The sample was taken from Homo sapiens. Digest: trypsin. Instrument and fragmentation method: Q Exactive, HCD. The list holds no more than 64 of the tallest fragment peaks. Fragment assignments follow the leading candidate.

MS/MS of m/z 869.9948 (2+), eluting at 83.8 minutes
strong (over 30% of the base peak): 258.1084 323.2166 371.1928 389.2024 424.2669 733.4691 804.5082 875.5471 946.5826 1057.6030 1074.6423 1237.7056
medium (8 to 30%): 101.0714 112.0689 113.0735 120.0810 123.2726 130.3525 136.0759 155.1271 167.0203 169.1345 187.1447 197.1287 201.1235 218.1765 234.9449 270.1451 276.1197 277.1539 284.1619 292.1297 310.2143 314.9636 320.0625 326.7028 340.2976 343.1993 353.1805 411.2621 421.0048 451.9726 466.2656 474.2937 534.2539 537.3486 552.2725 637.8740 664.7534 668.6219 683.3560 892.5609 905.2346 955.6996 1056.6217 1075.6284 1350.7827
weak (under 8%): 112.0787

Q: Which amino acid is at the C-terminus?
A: Lysine (K)

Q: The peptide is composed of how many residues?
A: Peptide length = 17 residues.

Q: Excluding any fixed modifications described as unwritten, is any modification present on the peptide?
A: Yes, list a heavy SILAC label on K17.

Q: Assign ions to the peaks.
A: immonium Q = 101.0714, immonium Y = 136.0759, y1 = 155.1271, internal PV-28 = 169.1345, internal PV = 197.1287, b2 = 201.1235, internal SST-18 = 258.1084, b3-18 = 270.1451, internal SST = 276.1197, internal LY = 277.1539, internal YQ = 292.1297, internal PVL = 310.2143, y3 = 323.2166, b4-18 = 371.1928, b4 = 389.2024, internal PVLT = 411.2621, y4 = 424.2669, y5 = 537.3486, y7 = 733.4691, y8 = 804.5082, y9 = 875.5471, y10 = 946.5826, y11-18 = 1056.6217, y11 = 1074.6423, y12 = 1237.7056, y13 = 1350.7827

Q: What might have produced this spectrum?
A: ISSTLYQAAAPVLTPAK(+8) (very high, 99%)

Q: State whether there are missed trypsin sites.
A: Missed sites: 0.

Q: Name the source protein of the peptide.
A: Dolichyl-diphosphooligosaccharide--protein glycosyltransferase subunit KCP2 (KRTCAP2, Q8N6L1), residues 111 to 127.

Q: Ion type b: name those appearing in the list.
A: b2 and b4.

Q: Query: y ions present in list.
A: y1, y3, y4, y5, y7, y8, y9, y10, y11, y12 and y13.